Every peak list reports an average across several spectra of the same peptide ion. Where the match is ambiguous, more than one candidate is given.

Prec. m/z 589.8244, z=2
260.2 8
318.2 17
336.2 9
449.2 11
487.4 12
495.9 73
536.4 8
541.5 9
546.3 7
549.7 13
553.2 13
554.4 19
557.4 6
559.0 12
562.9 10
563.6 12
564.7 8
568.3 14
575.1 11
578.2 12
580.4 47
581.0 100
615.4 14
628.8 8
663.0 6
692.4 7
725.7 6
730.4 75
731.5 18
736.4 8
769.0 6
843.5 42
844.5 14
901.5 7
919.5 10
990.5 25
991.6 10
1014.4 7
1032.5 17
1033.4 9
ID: STFIDQQVLK (0.99)
Elemental formula: C53H87N13O17; Theoretical neutral mass: 1177.6343 Da; Backbone bonds with an ion: 7 of 9; Protein: DNA replication licensing factor mcm5 (mcm5, P41389); Position in protein: 215-224; Organism: Schizosaccharomyces pombe; Residues whose order the peaks leave open: S1-T2, Q7-V8
Interpreted peaks: 260.2 y2, 318.2 b3-H2O, 336.2 b3, 449.2 b4, 487.4 y4, 495.9 y8²⁺, 536.4 a5, 581.0 prec-H2O²⁺, 615.4 y5, 692.4 b6, 730.4 y6, 731.5 y6 iso1, 843.5 y7, 844.5 y7 iso1, 901.5 b8-H2O, 919.5 b8, 990.5 y8, 991.6 y8 iso1, 1014.4 b9-H2O, 1032.5 b9, 1033.4 b9 iso1

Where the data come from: The sample material stems from Schizosaccharomyces pombe. Fragmentation = CID. Expect fragment mass errors of up to 0.5 m/z.